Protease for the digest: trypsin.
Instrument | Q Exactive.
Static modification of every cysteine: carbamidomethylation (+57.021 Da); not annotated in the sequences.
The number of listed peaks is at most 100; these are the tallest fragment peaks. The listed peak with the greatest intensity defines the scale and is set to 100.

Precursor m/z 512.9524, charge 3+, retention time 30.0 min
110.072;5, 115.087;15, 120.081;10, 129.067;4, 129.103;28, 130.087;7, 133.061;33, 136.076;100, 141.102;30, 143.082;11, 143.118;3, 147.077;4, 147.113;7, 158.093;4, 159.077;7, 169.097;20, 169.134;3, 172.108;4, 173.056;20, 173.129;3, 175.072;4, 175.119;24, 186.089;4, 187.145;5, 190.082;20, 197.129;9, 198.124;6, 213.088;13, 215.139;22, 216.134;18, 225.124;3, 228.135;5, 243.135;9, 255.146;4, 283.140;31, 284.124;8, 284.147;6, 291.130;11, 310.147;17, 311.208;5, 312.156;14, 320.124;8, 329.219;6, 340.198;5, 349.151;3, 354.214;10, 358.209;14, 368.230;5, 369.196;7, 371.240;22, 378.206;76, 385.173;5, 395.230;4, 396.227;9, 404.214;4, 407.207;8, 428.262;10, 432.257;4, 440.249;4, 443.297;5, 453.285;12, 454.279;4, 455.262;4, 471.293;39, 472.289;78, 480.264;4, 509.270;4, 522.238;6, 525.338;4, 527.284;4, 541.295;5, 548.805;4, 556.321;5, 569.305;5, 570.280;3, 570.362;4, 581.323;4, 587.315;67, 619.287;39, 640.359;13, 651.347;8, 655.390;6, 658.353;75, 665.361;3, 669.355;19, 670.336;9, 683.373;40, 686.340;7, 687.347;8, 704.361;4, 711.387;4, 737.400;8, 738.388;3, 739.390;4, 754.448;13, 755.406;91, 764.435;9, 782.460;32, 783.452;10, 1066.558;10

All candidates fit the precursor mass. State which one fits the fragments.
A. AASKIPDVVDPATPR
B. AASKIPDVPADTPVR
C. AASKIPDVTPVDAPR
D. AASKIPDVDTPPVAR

B fits best.

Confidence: very strong, 99%
Assigned peaks: {"a2": 115.087, "internal PA-CO": 141.102, "b2": 143.082, "y1-NH3": 158.093, "internal AS": 159.077, "internal PA": 169.097, "internal VP-CO": 169.134, "y1": 175.119, "internal VP": 197.129, "internal SK-H2O": 198.124, "internal PD": 213.088, "internal SK": 216.134, "y4-NH3 2+": 228.135, "internal PAD": 284.124, "internal SKI-H2O": 311.208, "internal PDV": 312.156, "internal SKI": 329.219, "b4-H2O": 340.198, "y3-NH3": 354.214, "b4": 358.209, "y3": 371.240, "y7 2+": 378.206, "internal PADT": 385.173, "b9 2+": 440.249, "a5": 443.297, "b5-H2O": 453.285, "y4-H2O": 454.279, "y4-NH3": 455.262, "b5": 471.293, "y4": 472.289, "y5-H2O": 569.305, "y11-H2O 2+": 581.323, "y5": 587.315, "y6": 658.353, "b7-H2O": 665.361, "b7": 683.373, "y7-H2O": 737.400, "y7": 755.406, "b8-H2O": 764.435, "y10": 1066.558}